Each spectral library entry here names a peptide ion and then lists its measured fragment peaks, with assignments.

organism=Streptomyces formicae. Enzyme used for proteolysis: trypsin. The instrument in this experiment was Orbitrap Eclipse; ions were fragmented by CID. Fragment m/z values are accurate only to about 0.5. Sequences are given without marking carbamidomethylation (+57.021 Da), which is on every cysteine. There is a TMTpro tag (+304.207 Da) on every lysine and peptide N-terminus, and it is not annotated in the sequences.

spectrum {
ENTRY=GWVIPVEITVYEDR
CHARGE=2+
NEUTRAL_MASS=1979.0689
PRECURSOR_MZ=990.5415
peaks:
(362.23,49) (b1), (416.16,20), (520.30,49) (a2), (548.30,154) (b2), (619.38,60) (a3), (646.27,24), (647.39,346) (b3), (648.41,22) (b3 13C), (681.28,26) (y5), (682.15,22)
(698.42,24), (699.32,23), (700.37,20), (732.48,39) (a4), (759.53,26), (760.49,557) (b4), (761.41,46) (b4 13C), (780.90,22), (782.44,32) (y6), (831.54,25)
(832.59,39), (895.58,63) (y7), (899.36,23), (923.56,21), (924.46,31), (938.05,19), (955.50,27), (968.50,30), (972.34,29), (972.70,18)
(973.29,44), (1024.40,31) (y8), (1085.61,67) (b7), (1198.81,19) (b8), (1220.24,23), (1220.66,999) (y10), (1221.62,179) (y10 13C), (1280.61,37), (1281.64,107) (b9-H2O), (1282.60,89) (b9-H2O 13C)
(1299.84,21) (b9), (1333.77,322) (y11), (1334.71,43) (y11 13C), (1380.78,26) (b10-H2O), (1398.77,35) (b10), (1432.81,176) (y12), (1433.82,36) (y12 13C), (1563.83,71), (1564.83,98), (1618.88,75) (y13)
(1619.76,27) (y13 13C), (1675.85,43), (1690.98,21) (b12), (1750.99,30), (1805.93,123) (b13), (1806.91,19) (b13 13C), (1818.98,29), (1819.94,171), (1820.88,47), (1821.90,54)
(1822.94,152), (1823.93,106), (1824.93,136), (1825.93,87)
}
Confidence in the match: almost certain, 99%

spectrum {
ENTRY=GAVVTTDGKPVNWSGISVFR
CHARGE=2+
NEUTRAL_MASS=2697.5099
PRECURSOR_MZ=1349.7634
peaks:
(433.18,29) (b2), (508.27,33) (y4), (532.31,120) (b3), (631.39,119) (b4), (632.53,17) (b4 13C), (678.38,27) (y6), (732.50,36) (b5), (765.42,50) (y7), (815.47,26) (b6-H2O), (875.95,168) (y13^2+)
(876.46,47), (930.48,27) (b7-H2O), (947.52,28), (948.52,572) (b7), (949.55,89) (b7 13C), (951.51,82) (y8), (1005.56,20) (b8), (1022.59,34), (1034.49,32) (y16^2+), (1048.58,24) (y9-NH3)
(1065.53,149) (y9), (1066.27,23), (1083.99,17), (1084.46,26), (1133.60,38) (y18^2+), (1169.07,23) (y19^2+), (1180.66,18), (1197.54,22), (1202.47,24), (1235.15,16)
(1243.69,22) (y11-H2O), (1244.58,16), (1261.17,21), (1261.64,545) (y11), (1262.12,41), (1262.72,223), (1263.57,24), (1318.72,20), (1319.58,34), (1327.73,42)
(1331.71,46), (1332.46,25), (1409.81,49) (a9), (1419.81,22) (b9-H2O), (1436.84,29), (1437.84,366) (b9), (1438.77,110) (b9 13C), (1589.91,16), (1590.92,30), (1633.91,95) (b11)
(1634.94,28) (b11 13C), (1693.93,32) (y12), (1733.95,62) (y13-NH3), (1748.00,59) (b12), (1749.05,19) (b12 13C), (1749.93,37), (1750.97,999) (y13), (1751.97,379) (y13 13C), (1752.98,37), (1865.96,60) (y14)
(1866.97,26) (y14 13C), (1934.04,47) (b13), (1966.96,57) (y15), (1967.95,26) (y15 13C)
}
Confidence in the match: almost certain, 99%

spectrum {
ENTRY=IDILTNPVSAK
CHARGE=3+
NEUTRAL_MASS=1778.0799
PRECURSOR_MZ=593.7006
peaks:
(284.14,59), (311.12,32), (337.10,34), (380.16,54), (388.02,42), (388.37,39), (394.22,72), (402.87,36), (403.36,525) (y5^2+), (421.73,80) (b5-H2O^2+)
(430.71,37) (b5^2+), (450.26,49), (451.31,999) (y1), (452.29,171) (y1 13C), (460.28,137) (y6^2+), (460.73,33), (478.74,188) (b6-H2O^2+), (479.35,55), (487.71,49), (502.31,37)
(510.78,81) (y7^2+), (522.34,538) (y2), (523.31,68) (y2 13C), (536.31,463) (b7^2+), (536.86,126), (551.62,69), (563.31,77), (563.82,41), (567.25,439) (y8^2+), (567.68,304)
(568.59,35), (569.07,260), (571.80,396), (572.43,231), (573.40,48), (577.31,171) (b8-H2O^2+ or b8-NH3^2+), (577.80,62), (581.99,422), (582.45,136), (605.76,37)
(606.22,45), (609.34,753) (y3), (610.37,105) (y3 13C), (615.30,35), (616.34,39), (620.35,143) (b9-H2O^2+), (620.94,173), (629.31,444) (b9^2+), (629.86,197), (646.29,67)
(647.40,36), (655.84,882) (b10-H2O^2+), (656.41,576), (656.91,96), (708.47,69) (y4), (759.48,147) (b4), (760.43,55) (b4 13C), (805.60,151) (y5), (806.51,38) (y5 13C), (826.79,46)
(860.47,106) (b5), (861.52,47) (b5 13C), (974.54,589) (b6), (975.54,214) (b6 13C)
}
Confidence in the match: almost certain, 99%

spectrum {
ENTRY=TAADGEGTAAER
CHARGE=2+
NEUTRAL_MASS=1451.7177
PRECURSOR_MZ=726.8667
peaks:
(304.07,64) (y2), (305.12,65), (406.22,92) (b1), (442.29,85), (444.09,48), (445.05,71), (446.05,91), (477.31,60) (b2), (495.25,50), (498.16,44)
(500.07,44), (505.05,70), (513.09,44), (514.06,116), (515.11,150), (516.08,314), (530.71,98), (548.35,85) (b3), (549.97,48), (566.26,43)
(604.34,275) (y6), (641.34,69), (653.29,44), (663.41,868) (b4), (664.27,35) (b4 13C), (670.18,36), (674.34,89), (674.85,60), (691.02,58), (691.89,40)
(692.21,57), (693.02,43), (695.81,66), (696.83,35), (704.78,134), (705.27,49), (705.76,63), (709.16,542), (710.10,345), (717.99,487) (precursor-H2O^2+)
(790.40,999) (y8), (791.39,102) (y8 13C), (800.55,46), (849.50,272) (b6), (901.48,36), (905.38,65) (y9), (976.45,75) (y10), (1007.55,64) (b8), (1047.51,199) (y11), (1078.57,63) (b9)
(1148.54,58), (1149.62,84) (b10), (1223.57,89), (1278.61,161) (b11), (1279.52,49) (b11 13C), (1291.63,45), (1292.58,266), (1293.59,104), (1294.61,119), (1295.64,436)
(1296.68,390), (1297.65,270), (1298.66,265), (1299.66,41)
}
Confidence in the match: almost certain, 99%

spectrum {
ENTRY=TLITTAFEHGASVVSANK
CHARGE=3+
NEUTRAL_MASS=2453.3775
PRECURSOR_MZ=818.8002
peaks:
(451.38,219) (y1), (452.34,172), (565.43,394) (y2), (566.38,226), (636.34,374) (y3), (637.61,347) (y10^2+), (638.41,162), (660.54,234), (688.30,276) (b10^2+), (688.93,287)
(689.45,296), (698.31,190), (698.81,301), (723.49,755) (y4), (724.47,991), (725.10,495), (754.10,186), (755.29,315), (755.98,178), (758.34,268)
(758.95,541), (759.41,269), (759.83,187), (767.39,196), (767.91,341) (b12^2+), (768.41,227), (770.07,249), (770.55,331), (783.85,598), (784.69,269)
(789.27,160), (801.38,999), (804.48,279) (y5-H2O), (805.50,222), (807.89,228), (808.40,480), (808.89,418), (810.58,274), (866.52,192), (866.98,839) (b14^2+)
(867.48,684), (901.97,160), (911.00,211), (921.60,157) (y6), (937.61,364), (946.30,181), (991.52,225), (992.09,217), (1003.42,178), (1008.61,238) (y7)
(1053.78,159), (1137.70,306), (1142.71,161), (1148.16,176), (1148.62,240), (1149.10,306), (1149.63,372), (1150.06,230), (1150.63,361), (1151.10,253)
(1151.64,339), (1181.65,247) (b8), (1182.70,321), (1183.66,167)
}
Confidence in the match: almost certain, 99%